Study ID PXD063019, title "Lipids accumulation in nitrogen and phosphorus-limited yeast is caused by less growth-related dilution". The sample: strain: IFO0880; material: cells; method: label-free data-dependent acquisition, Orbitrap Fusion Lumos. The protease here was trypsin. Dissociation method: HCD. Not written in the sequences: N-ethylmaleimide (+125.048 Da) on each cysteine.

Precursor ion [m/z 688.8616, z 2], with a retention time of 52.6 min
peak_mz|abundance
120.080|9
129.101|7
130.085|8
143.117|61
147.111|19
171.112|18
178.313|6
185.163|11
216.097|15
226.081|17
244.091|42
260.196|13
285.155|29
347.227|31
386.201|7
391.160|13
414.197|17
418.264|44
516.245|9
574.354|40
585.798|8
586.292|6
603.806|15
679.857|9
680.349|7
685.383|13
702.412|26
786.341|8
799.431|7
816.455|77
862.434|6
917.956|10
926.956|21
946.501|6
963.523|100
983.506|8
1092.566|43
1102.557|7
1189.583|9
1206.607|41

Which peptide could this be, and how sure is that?
GINEFNQGVASLK, probability 0.99

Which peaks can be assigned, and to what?
120.080 -> immonium F; 129.101 -> y1-H2O; 130.085 -> y1-NH3; 143.117 -> a2; 147.111 -> y1; 171.112 -> b2; 216.097 -> internal NE-CO; 226.081 -> internal NE-H2O; 244.091 -> internal NE; 260.196 -> y2; 285.155 -> b3; 347.227 -> y3; 386.201 -> a4; 391.160 -> internal NEF; 414.197 -> b4; 418.264 -> y4; 574.354 -> y6; 603.806 -> y11++; 679.857 -> precursor-H2O++; 680.349 -> precursor-NH3++; 685.383 -> y7-NH3; 702.412 -> y7; 786.341 -> b7-NH3; 799.431 -> y8-NH3; 816.455 -> y8; 946.501 -> y9-NH3; 963.523 -> y9; 1092.566 -> y10; 1189.583 -> y11-NH3; 1206.607 -> y11

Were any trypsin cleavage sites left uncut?
It has none.

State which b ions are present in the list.
b2, b3 and b4.

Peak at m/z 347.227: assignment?
mz=347.227; ion=y3; description=the last 3 residues (SLK), charge 1+

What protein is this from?
P-type phospholipid transporter (FGENESH: predicted gene_10.105, A0A0K3CL41, Rhodotorula toruloides), residues 1835 to 1847 (not unique: other genes encoding it, 2).